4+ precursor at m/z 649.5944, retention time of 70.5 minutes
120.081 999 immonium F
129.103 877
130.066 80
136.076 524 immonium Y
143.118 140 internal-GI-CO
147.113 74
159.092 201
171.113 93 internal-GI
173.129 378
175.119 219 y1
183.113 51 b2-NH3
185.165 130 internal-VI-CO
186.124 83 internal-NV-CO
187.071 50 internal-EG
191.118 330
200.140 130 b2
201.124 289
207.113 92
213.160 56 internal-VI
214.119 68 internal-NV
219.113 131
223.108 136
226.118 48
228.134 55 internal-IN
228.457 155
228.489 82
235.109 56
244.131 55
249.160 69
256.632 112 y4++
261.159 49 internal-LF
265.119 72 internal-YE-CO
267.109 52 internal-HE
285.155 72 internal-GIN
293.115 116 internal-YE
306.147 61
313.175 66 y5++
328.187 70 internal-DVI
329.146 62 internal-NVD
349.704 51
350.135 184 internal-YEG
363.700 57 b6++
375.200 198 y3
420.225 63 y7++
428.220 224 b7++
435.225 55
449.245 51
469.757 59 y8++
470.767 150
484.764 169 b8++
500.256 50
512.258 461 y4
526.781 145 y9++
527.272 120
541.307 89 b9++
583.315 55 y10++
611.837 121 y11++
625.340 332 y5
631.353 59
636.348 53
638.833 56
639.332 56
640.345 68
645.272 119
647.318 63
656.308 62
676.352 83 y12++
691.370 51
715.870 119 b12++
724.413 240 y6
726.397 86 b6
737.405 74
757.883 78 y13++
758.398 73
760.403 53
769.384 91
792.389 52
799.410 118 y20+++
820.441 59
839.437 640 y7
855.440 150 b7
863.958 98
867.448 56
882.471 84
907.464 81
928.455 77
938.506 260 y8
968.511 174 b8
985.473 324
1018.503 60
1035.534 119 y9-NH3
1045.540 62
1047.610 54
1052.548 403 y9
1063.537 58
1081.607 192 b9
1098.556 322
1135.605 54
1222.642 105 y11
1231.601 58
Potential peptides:
1) AKELFHELIYEGINVDVIHAER [almost certain, 99%]
Modifications: none; Elemental formula: C118H183N31O35; Bond coverage: 16 of 21; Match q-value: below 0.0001; From protein: Probable ATP-dependent RNA helicase DDX52 (DDX52, Q9Y2R4); Protein positions: 425-446

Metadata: Sample source (organism): Homo sapiens. Recorded for this sample: strain: HEK-293T; material: nuclear extract; extract: mNeonGreen-Trap immunoprecipitation. Enzyme: trypsin. For these measurements the instrument was Orbitrap Exploris 480 and fragmentation was done by HCD.